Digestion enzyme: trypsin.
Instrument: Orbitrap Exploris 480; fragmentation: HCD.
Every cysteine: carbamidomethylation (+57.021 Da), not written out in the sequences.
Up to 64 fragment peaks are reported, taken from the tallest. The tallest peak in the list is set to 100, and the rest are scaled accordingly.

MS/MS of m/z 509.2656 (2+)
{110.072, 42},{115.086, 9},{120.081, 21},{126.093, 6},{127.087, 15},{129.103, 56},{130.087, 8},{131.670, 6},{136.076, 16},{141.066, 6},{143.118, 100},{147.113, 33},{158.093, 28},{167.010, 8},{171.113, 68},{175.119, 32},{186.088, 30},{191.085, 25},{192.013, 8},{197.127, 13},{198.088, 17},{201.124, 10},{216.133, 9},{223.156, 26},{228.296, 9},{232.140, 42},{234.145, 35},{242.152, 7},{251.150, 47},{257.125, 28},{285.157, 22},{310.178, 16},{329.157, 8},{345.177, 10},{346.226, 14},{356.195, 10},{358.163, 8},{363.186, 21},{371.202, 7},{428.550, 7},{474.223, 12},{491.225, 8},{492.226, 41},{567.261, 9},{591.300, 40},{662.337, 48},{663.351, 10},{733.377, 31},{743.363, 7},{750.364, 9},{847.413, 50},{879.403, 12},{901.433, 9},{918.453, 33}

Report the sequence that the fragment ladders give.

The precursor has m/z 509.2656 and charge 2+, which gives a neutral mass of 1016.517 Da.

y ions, from the C-terminus, starting at water plus a proton (19.018):
y1 147.113: +128.095 = K
y2 234.145: +87.032 = S
y3 363.186: +129.041 = E
y4 492.226: +129.040 = E
y5 591.300: +99.074 = V
y6 662.337: +71.037 = A
y7 733.377: +71.040 = A
y8 847.413: +114.036 = N
y9 918.453: +71.040 = A
End of the y ladder to MH+: 99.07 = V

The b series is read from the N-terminus and starts from a proton (1.007):
b2 171.113: +170.106 = a gap, perhaps A + V, or G + L/I
b3 285.157: +114.044 = N
b4 356.195: +71.038 = A

The peptide VANAAVEESK is the match, with a theoretical mass of 1016.514 Da.

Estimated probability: 99%
Assigned peaks: 129.103 = y1-H2O, 130.087 = y1-NH3, 143.118 = a2, 147.113 = y1, 158.093 = int(AN-CO), 171.113 = b2, 186.088 = int(AN), 216.133 = y2-H2O, 234.145 = y2, 242.152 = int(AAV), 257.125 = int(ANA), 285.157 = b3, 345.177 = y3-H2O, 356.195 = b4, 358.163 = int(VEE), 363.186 = y3, 474.223 = y4-H2O, 492.226 = y4, 591.300 = y5, 662.337 = y6, 733.377 = y7, 847.413 = y8, 901.433 = y9-NH3, 918.453 = y9